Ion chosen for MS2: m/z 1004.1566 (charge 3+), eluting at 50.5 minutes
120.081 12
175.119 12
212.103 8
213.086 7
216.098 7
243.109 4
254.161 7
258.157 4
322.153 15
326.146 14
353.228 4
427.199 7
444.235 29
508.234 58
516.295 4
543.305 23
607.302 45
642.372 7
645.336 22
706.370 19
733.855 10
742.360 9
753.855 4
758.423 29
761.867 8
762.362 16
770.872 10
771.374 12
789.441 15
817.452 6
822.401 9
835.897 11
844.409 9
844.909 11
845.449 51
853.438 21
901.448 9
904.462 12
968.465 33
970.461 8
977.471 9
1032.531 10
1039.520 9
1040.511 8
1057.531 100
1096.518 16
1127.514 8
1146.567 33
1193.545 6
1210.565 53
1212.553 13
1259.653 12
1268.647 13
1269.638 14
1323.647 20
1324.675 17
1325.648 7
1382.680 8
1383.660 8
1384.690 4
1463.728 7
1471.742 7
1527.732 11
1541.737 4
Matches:
* RPVYELSPDPNNTGFINQDFVVWM[Oxidation]R	0.99
PTMs: oxidation on M24 | Elemental formula: C136H200N36O40S | Monoisotopic mass: 3009.4443 Da | From protein: Cell cycle control protein 50B (TMEM30B, Q3MIR4) | Taxon: Homo sapiens
Assignments: y1 at 175.119, y2 at 322.153, y3 at 508.234, y4 at 607.302, y5 at 706.370, y6 at 853.438, y7 at 968.465, y8 at 1096.518, y9 at 1210.565, y10 at 1323.647, y12 at 1527.732, y16^2+ at 977.471, b2 at 254.161, b3 at 353.228, b4 at 516.295, b5 at 645.336, b6 at 758.423, b7 at 845.449, b9 at 1057.531, b12 at 1382.680, b13^2+ at 742.360, b14^2+ at 770.872, b15^2+ at 844.409, y2-CH4SO at 258.157, y3-CH4SO at 444.235, y4-CH4SO at 543.305, y5-CH4SO at 642.372, y6-CH4SO at 789.441, y7-CH4SO at 904.462, y8-CH4SO at 1032.531, y9-CH4SO at 1146.567, y9-NH3 at 1193.545, y10-CH4SO at 1259.653, b9-H2O at 1039.520, b9-NH3 at 1040.511, b13-NH3^2+ at 733.855, b14-H2O^2+ at 761.867, b14-NH3^2+ at 762.362, b15-NH3^2+ at 835.897, a7 at 817.452, PN internal at 212.103, PD internal at 213.086, NT internal at 216.098, NQ internal at 243.109, PNN internal at 326.146, imm F at 120.081, b14^2+ M+1 at 771.374, b15^2+ M+1 at 844.909

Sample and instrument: The sample was taken from Homo sapiens. Digestion enzyme: trypsin. Fragmentation: HCD.